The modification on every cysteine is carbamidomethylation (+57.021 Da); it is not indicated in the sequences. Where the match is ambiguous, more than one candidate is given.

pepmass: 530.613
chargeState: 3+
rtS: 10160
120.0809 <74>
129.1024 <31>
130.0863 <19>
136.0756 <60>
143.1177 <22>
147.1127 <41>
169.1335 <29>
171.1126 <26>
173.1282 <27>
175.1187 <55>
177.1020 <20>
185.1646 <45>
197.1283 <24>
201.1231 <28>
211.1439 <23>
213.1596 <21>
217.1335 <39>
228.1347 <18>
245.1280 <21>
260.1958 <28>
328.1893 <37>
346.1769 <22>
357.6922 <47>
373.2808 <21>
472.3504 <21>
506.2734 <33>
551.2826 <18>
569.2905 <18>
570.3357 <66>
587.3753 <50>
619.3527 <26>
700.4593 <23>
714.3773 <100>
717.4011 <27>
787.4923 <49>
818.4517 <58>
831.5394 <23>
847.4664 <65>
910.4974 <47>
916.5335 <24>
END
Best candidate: LGASDTEESLDVLIK
How sure: secure, 99%
Formula: C68H116N16O27
Matched intensity: 27%
Bonds covered: 9 of 14
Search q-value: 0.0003
Measured neutral mass: 1588.817 Da
Fragment ions:
129.1024: y1-H2O
130.0863: y1-NH3
143.1177: a2
147.1127: y1
171.1126: b2
260.1958: y2
328.1893: int LDV
373.2808: y3
472.3504: y4
587.3753: y5
700.4593: y6
787.4923: y7
916.5335: y8

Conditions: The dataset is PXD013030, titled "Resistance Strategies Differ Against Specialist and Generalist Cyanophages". Sample conditions: organism: Synechococcus; treatment: uninfected. Digestion of the proteins employed trypsin. MS2 spectra: HCD, acquired on Q Exactive.